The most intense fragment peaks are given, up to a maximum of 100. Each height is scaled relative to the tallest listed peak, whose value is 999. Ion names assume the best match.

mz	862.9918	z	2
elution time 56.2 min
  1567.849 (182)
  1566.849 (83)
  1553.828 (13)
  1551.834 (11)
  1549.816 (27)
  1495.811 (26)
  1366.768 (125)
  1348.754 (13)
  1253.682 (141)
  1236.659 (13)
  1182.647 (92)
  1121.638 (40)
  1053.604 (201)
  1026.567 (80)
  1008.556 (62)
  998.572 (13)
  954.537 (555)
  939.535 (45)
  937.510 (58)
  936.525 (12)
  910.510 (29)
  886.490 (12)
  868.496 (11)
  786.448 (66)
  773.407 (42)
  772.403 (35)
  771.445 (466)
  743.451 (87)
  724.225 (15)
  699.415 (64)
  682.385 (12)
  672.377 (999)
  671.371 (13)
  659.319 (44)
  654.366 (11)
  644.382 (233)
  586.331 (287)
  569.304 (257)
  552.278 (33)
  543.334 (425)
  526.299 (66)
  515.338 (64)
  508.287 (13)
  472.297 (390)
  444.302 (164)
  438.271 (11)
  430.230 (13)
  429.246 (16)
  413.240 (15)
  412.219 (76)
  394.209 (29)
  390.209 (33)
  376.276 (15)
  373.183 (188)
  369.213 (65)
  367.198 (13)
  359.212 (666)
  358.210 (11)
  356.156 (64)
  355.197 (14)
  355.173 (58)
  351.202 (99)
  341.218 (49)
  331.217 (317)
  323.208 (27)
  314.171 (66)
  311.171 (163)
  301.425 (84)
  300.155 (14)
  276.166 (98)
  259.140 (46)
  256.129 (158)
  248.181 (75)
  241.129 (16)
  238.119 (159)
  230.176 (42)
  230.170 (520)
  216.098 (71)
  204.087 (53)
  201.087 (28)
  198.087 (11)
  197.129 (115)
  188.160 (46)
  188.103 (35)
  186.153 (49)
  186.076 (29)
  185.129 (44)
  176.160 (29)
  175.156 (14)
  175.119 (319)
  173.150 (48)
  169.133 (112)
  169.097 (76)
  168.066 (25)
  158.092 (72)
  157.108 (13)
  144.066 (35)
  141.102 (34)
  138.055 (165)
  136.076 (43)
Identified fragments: internal PA-CO at 141.102, y1-H2O at 157.108, y1-NH3 at 158.092, internal PA at 169.097, internal VP-CO at 169.133, y1 at 175.119, internal LA at 185.129, internal NT-CO at 188.103, internal VP at 197.129, internal NT-H2O at 198.087, internal AE at 201.087, internal NT at 216.098, tag ion at 230.170, internal PAS-H2O at 238.119, internal PAS at 256.129, y2-NH3 at 259.140, y2 at 276.166, internal AEV at 300.155, internal PVN at 311.171, internal LAE at 314.171, a1 at 331.217, internal VPAS at 355.197, b1 at 359.212, internal PASI at 369.213, y3-NH3 at 373.183, y3 at 390.209, internal PVNT at 412.219, internal LAEV at 413.240, y8^2 at 429.246, a2 at 444.302, b2 at 472.297, a3 at 515.338, b3 at 543.334, y5-NH3 at 569.304, y5 at 586.331, a4 at 644.382, b4-H2O at 654.366, b4 at 672.377, y6-NH3 at 682.385, y6 at 699.415, a5 at 743.451, b5 at 771.445, y7 at 786.448, b6 at 868.496, y9-H2O at 936.525, y9-NH3 at 937.510, b7 at 939.535, y9 at 954.537, a8 at 998.572, b8-H2O at 1008.556, b8 at 1026.567, y10 at 1053.604, b9-H2O at 1121.638, y11 at 1182.647, y12-NH3 at 1236.659, y12 at 1253.682, y13-H2O at 1348.754, y13 at 1366.768
Call: (tmt)-ELAEVPASIPVNTR - 99%
Modified residues: a TMT 6/10/11-plex tag on the N-terminus
Chemical formula: C73[13C]4H130N19[15N]O24
Monoisotopic mass: 1723.9671 Da
Precursor mass error: +1.1 ppm
Bond coverage: 12 of 13
Observed mass: 1723.969 Da

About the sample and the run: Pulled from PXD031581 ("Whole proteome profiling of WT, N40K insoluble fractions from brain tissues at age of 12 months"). Biological source: Mus musculus. Sample conditions: run type: fraction series; material: hippocampus; time: 12 months of age; extract: RIPA-insoluble fraction (8 M urea, 2% SDS); tmt mix: wild type and N40K transgenic; fraction: 36. Digestion was done with trypsin. MS instrument: Q Exactive HF | fragmentation: HCD.